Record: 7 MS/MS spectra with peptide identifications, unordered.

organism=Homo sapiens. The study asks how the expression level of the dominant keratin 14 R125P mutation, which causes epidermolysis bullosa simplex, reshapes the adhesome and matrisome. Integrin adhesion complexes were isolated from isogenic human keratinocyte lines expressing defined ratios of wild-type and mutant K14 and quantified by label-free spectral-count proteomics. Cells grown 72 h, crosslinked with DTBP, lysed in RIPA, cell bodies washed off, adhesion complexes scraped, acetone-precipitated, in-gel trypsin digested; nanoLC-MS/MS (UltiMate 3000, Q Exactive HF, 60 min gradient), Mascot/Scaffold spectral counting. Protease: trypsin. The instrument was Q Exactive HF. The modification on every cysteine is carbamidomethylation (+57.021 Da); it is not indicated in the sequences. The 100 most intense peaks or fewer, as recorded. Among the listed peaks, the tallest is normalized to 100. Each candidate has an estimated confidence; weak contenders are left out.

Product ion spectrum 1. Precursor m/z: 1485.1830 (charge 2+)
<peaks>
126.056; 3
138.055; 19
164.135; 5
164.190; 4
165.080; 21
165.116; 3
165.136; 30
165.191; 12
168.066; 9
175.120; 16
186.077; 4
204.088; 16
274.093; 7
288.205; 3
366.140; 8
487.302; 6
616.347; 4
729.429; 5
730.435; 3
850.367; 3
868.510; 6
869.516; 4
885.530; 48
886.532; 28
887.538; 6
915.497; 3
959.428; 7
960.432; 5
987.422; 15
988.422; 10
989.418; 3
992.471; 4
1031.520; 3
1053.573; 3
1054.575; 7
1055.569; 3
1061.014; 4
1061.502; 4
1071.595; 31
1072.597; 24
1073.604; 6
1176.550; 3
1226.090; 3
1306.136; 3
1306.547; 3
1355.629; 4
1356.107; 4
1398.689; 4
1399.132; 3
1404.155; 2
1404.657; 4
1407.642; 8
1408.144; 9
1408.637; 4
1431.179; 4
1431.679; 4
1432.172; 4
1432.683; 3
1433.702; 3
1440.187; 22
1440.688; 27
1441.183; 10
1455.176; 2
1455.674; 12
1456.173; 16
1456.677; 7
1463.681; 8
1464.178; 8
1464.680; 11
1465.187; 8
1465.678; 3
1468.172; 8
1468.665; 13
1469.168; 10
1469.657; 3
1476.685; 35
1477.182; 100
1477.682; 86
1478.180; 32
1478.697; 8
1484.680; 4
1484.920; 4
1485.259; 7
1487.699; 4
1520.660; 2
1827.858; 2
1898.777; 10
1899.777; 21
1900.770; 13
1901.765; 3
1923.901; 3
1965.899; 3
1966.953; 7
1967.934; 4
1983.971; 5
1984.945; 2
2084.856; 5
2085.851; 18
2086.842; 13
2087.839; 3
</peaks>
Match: YPVCVACHPCFQTYDADLREQALR [99%]
Interpreted peaks: precursor-NH3++ isotope (1477.182), precursor-NH3++ 2nd isotope (1477.682), y7 (885.530), precursor-NH3++ (1476.685), precursor-NH3++ 3rd isotope (1478.180), y9 (1071.595), y7 isotope (886.532), y9 isotope (1072.597), b15 isotope (1899.777), y1 (175.120), b8 (987.422), b15 2nd isotope (1900.770), b8 isotope (988.422), b15 (1898.777), y9-NH3 (1054.575), a8 (959.428), y7-NH3 (868.510), y4 (487.302), y9 2nd isotope (1073.604), y7 2nd isotope (887.538), b17 (2084.856), a8 isotope (960.432), y7-NH3 isotope (869.516), y5 (616.347), y9-H2O (1053.573), y9-NH3 isotope (1055.569), b8 2nd isotope (989.418), b15 3rd isotope (1901.765), b7 (850.367), y2 (288.205)

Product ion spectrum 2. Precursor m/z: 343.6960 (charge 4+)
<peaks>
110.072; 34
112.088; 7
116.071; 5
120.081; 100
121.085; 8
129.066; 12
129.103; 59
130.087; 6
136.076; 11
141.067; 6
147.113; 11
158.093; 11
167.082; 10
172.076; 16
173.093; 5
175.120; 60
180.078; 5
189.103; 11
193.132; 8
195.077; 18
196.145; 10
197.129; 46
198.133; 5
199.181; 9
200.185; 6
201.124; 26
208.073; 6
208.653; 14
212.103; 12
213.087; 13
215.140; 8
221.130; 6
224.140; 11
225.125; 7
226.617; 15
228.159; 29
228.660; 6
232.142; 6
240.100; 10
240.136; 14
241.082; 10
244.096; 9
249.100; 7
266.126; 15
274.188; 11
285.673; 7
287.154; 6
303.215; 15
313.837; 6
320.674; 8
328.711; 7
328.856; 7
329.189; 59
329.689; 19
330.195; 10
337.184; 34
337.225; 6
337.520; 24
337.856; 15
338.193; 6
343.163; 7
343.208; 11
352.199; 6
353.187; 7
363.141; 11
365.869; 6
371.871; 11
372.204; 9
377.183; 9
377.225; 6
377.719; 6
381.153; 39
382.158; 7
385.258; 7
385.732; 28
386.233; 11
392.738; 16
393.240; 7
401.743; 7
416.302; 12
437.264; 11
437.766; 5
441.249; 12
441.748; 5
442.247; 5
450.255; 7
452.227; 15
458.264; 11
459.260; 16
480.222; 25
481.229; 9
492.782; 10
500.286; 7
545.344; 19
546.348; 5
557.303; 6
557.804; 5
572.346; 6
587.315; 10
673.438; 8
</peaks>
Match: QLQEAEKELKR [99%]
Interpreted peaks: y1 (175.120), y4 (545.344), y6-H2O++ (392.738), y2 (303.215), y3++ (208.653), y3 (416.302), b2-H2O (224.140), y7++ (437.264), y1-NH3 (158.093), y8-H2O++ (492.782), y5 (673.438), Imm-R-NH3 (112.088), y6-H2O++ isotope (393.240), y6++ (401.743), b2-NH3 (225.125), y5-NH3++ (328.711), b3-NH3 (353.187), y5++ (337.225), y9-NH3++ (557.303), b3-H2O (352.199), y9-NH3++ isotope (557.804), y4 isotope (546.348), y7++ isotope (437.766)

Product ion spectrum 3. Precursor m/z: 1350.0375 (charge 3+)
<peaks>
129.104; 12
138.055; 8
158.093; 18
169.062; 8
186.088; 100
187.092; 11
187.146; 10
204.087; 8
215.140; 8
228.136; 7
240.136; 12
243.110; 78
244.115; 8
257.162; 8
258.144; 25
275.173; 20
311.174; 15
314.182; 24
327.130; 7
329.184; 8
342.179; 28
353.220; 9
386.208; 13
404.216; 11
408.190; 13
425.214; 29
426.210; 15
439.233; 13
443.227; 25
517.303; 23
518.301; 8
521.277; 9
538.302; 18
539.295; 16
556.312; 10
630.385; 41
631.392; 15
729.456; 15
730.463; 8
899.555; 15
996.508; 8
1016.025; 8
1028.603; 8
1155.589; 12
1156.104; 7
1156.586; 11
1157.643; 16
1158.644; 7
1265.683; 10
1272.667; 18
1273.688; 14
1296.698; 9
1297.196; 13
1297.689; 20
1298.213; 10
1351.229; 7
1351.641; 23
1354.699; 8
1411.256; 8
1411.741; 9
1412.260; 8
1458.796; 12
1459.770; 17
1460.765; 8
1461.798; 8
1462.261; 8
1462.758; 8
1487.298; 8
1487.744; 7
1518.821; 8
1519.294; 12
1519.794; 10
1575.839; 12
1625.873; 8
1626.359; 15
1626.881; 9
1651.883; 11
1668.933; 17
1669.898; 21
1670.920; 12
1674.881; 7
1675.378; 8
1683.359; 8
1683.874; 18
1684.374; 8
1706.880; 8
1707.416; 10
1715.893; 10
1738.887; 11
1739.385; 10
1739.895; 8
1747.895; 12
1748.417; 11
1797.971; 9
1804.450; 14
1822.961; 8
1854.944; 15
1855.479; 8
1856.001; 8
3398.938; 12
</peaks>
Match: NAGVTIQDTLNTLDGLLHLM[+15.9949]DQPLSVDEEGLVLLEQK [99%]
Interpreted peaks: b2 (186.088), b3 (243.110), y5 (630.385), b5-H2O (425.214), b4 (342.179), b5 (443.227), y2-NH3 (258.144), a4 (314.182), y4 (517.303), y23++ 2nd isotope (1297.689), y2 (275.173), a2 (158.093), y11 (1272.667), b6-H2O (538.302), y10 (1157.643), y6 (729.456), y5 isotope (631.392), y8 (899.555), TLN-H2O internal (311.174), y3-H2O (386.208), y23++ isotope (1297.196), y1-H2O (129.104), y3 (404.216), b2 isotope (187.092), y15-NH3 (1651.883), TI-CO internal (187.146), b6 (556.312), y23++ (1296.698), TI internal (215.140), y6 isotope (730.463), TLN internal (329.184), b34++ (1822.961), b2-NH3 (169.062), y9 (1028.603), y2-H2O (257.162), b3 isotope (244.115), b10-NH3 (996.508), y10 isotope (1158.644), LN internal (228.136)

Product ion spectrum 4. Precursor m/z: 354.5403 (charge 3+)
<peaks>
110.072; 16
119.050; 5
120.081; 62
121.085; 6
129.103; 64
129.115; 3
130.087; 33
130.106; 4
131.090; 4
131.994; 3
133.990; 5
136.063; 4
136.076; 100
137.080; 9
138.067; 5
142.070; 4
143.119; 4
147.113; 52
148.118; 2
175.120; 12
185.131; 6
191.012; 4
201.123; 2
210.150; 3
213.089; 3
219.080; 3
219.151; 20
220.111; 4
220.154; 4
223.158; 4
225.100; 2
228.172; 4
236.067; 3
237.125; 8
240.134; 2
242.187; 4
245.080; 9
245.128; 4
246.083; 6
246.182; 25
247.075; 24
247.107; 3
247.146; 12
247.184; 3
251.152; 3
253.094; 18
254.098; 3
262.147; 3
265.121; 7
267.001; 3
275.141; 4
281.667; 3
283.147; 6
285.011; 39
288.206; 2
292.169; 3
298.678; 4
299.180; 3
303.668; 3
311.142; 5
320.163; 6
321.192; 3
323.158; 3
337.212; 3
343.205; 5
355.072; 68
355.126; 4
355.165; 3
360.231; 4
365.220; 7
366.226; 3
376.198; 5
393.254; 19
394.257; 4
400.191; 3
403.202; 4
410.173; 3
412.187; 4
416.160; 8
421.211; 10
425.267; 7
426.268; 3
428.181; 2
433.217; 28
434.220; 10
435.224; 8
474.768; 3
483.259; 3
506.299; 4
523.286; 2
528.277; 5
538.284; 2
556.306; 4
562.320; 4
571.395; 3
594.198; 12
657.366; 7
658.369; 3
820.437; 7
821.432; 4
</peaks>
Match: IKYTYFVK [99%]
Interpreted peaks: Imm-Y (136.076), y1-H2O (129.103), Imm-F (120.081), y1 (147.113), y1-NH3 (130.087), y2 (246.182), y3 (393.254), Imm-Y isotope (137.080), y6 (820.437), y5 (657.366), Imm-F isotope (121.085), y4 (556.306), y3 isotope (394.257), y2-H2O (228.172), y1-NH3 isotope (131.090), b2 (242.187), y1-H2O isotope (130.106), b4 (506.299), TYF internal (412.187), y5 isotope (658.369), YTY-H2O internal (410.173), y7++ (474.768), YTY internal (428.181), y1 isotope (148.118)

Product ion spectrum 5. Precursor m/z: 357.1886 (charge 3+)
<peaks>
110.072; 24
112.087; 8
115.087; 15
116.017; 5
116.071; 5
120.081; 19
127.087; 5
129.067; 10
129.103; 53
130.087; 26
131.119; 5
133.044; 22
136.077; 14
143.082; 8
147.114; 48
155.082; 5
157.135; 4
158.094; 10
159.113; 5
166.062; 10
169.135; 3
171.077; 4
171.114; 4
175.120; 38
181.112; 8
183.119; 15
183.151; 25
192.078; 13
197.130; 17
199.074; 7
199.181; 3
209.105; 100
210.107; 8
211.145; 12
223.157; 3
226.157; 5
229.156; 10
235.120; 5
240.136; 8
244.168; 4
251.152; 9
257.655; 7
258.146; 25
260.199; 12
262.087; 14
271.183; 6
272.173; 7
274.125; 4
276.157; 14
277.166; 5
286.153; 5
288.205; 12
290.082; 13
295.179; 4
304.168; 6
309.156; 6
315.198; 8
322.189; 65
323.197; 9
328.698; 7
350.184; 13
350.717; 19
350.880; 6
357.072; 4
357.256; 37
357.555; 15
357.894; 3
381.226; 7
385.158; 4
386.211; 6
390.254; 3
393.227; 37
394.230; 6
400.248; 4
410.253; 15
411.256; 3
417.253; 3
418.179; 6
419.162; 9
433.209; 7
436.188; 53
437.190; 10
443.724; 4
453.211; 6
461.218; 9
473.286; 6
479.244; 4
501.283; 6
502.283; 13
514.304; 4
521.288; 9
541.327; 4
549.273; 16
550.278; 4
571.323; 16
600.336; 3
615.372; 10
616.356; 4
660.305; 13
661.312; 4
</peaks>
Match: AHIAQLCEK [99%]
Interpreted peaks: b2 (209.105), b3 (322.189), y1-H2O (129.103), y3 (436.188), y1 (147.114), b4 (393.227), y1-NH3 (130.087), y2-H2O (258.146), Imm-H (110.072), Imm-C(cam) (133.044), y4 (549.273), y2 (276.157), y5-NH3 (660.305), y3 isotope (437.190), b5 (521.288), y3-NH3 (419.162), a2 (181.112), b2 isotope (210.107), b4 isotope (394.230), y3-H2O (418.179), b6-H2O (616.356), y5-NH3 isotope (661.312), y4 isotope (550.278)

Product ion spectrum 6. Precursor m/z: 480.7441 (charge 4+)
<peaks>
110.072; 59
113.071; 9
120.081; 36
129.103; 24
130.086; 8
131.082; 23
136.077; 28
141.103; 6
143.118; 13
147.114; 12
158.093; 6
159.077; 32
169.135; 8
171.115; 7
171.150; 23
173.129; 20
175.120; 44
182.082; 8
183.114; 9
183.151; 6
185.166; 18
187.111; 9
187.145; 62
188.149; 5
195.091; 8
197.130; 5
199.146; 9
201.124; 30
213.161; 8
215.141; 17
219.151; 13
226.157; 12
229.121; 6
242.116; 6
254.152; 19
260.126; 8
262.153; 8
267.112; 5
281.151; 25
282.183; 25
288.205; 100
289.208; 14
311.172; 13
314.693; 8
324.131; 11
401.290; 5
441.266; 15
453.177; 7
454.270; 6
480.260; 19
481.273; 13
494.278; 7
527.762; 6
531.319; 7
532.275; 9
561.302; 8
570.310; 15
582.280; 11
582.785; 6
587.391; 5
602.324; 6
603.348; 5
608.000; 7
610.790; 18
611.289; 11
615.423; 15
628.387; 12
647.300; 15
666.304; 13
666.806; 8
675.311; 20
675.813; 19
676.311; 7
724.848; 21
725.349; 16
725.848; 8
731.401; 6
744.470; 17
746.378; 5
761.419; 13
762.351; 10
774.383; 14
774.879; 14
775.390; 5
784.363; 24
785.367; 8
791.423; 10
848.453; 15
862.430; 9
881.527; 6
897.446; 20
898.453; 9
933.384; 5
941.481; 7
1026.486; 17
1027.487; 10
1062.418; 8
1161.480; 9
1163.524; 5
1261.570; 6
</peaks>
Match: TGTIVVEGHELHDEDIR [99%]
Interpreted peaks: y2 (288.205), Imm-H (110.072), y1 (175.120), b2 (159.077), y6 (784.363), a2 (131.082), y12++ (724.848), y7 (897.446), y11++ (675.311), y11++ isotope (675.813), y10++ (610.790), y8 (1026.486), y12++ isotope (725.349), y5 (647.300), y2 isotope (289.208), y13++ (774.383), y13++ isotope (774.879), y11-H2O++ (666.304), y10++ isotope (611.289), EGH internal (324.131), y9++ (582.280), y8 isotope (1027.487), y4 (532.275), y7 isotope (898.453), b3 (260.126), y12++ 2nd isotope (725.848), y11-H2O++ isotope (666.806), y6 isotope (785.367), y11++ 2nd isotope (676.311), EGHE internal (453.177), y9++ isotope (582.785), b3-H2O (242.116), y1-NH3 (158.093), b5-H2O (454.270)

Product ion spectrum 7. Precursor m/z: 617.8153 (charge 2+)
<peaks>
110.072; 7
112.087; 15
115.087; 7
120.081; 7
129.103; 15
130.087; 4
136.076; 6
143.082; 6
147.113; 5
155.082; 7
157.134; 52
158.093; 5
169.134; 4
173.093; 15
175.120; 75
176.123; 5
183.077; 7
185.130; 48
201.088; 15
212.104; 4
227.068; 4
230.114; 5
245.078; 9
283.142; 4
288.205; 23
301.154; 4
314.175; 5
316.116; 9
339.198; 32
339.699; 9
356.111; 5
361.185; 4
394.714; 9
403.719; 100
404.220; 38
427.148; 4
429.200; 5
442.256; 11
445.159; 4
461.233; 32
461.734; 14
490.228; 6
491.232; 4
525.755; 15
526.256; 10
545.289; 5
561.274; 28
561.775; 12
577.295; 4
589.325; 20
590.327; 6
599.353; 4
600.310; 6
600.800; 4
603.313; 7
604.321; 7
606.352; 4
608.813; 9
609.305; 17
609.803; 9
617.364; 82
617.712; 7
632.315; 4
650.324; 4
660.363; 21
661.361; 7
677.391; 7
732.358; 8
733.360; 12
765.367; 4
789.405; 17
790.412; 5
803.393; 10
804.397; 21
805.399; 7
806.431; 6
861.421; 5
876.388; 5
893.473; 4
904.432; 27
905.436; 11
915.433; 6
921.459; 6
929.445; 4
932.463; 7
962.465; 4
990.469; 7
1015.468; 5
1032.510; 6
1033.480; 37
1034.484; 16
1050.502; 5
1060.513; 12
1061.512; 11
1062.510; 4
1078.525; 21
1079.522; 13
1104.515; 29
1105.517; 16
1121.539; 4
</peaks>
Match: LAEDEAFQRR [99%]
Interpreted peaks: y6++ (403.719), y1 (175.120), a2 (157.134), b2 (185.130), y6++ isotope (404.220), y8-NH3 (1033.480), y5++ (339.198), y7++ (461.233), y9-NH3 (1104.515), y9++ (561.274), y7-NH3 (904.432), y5-NH3 (660.363), y4-NH3 (589.325), y6-NH3 (789.405), precursor-NH3++ (609.305), y9-NH3 isotope (1105.517), y8-NH3 isotope (1034.484), y8++ (525.755), AE internal (201.088), Imm-R-NH3 (112.087), AE-CO internal (173.093), y7++ isotope (461.734), b9 (1060.513), y9++ isotope (561.775), y3-NH3 (442.256), b9 isotope (1061.512), y7-NH3 isotope (905.436), y8++ isotope (526.256), AED internal (316.116), precursor-NH3++ isotope (609.803), precursor-H2O++ (608.813), y5++ isotope (339.699), ED internal (245.078), y6-H2O++ (394.714), y5 (677.391), AE-H2O internal (183.077), Imm-F (120.081), y5-NH3 isotope (661.361), a9 (1032.510), y7 (921.459), y6 (806.431), y4-NH3 isotope (590.327), y8 (1050.502), b4 (429.200), y6-NH3 isotope (790.412), y1-NH3 (158.093), y1 isotope (176.123), b3 (314.175), b9 2nd isotope (1062.510), ED-H2O internal (227.068), AEDE internal (445.159), y4 (606.352), y9 (1121.539)